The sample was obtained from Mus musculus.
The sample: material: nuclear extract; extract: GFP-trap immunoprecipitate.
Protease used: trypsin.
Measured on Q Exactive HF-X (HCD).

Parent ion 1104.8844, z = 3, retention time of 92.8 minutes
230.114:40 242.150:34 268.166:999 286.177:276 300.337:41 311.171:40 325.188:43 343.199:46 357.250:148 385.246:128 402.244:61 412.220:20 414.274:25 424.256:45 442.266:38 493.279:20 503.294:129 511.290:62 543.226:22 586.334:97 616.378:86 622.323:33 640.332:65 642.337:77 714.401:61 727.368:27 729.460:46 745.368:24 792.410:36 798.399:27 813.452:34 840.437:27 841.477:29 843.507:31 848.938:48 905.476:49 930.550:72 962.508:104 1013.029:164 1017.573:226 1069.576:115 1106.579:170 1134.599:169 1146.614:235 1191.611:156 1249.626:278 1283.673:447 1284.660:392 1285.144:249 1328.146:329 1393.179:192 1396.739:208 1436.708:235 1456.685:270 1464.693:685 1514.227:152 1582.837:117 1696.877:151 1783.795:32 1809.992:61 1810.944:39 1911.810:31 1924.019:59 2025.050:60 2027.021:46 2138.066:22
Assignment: ATLVGSESADDELTNLNWLHESSNLLTNLR
Match confidence: very strong, 99%
Formula: C141H226N40O52
Precursor mass error: +1.3 ppm
Share of listed intensity explained: 73%
Bonds covered: 22 of 29
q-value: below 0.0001
Observed mass: 3311.631 Da
Stretches of unproven order: A1-L3, S6-E7, A9-D10, D11-E12, N28-R30
Explained peaks: 268.166 -> b3-H2O, 1464.693 -> y26^2, 1283.673 -> y11, 1284.660 -> y22^2, 1328.146 -> y23^2, 286.177 -> b3, 1146.614 -> y10, 1017.573 -> y9, 1396.739 -> y12, 1013.029 -> y17^2, 1191.611 -> y20^2, 1514.227 -> y27^2, 1696.877 -> y14, 357.250 -> a4, 503.294 -> y4, 385.246 -> b4, 1582.837 -> y13, 1069.576 -> y18^2, 962.508 -> y16^2, 616.378 -> y5, 642.337 -> y11^2, 930.550 -> y8, 640.332 -> b7-H2O, 511.290 -> b6-H2O, 402.244 -> y3, 1809.992 -> y15, 2025.050 -> y17, 1924.019 -> y16, 905.476 -> y15^2, 848.938 -> y14^2, 729.460 -> y6, 424.256 -> b5-H2O, 442.266 -> b5, 843.507 -> y7, 727.368 -> b8-H2O, 798.399 -> b9-H2O, 840.437 -> y14-NH3^2, 414.274 -> a5, 745.368 -> b8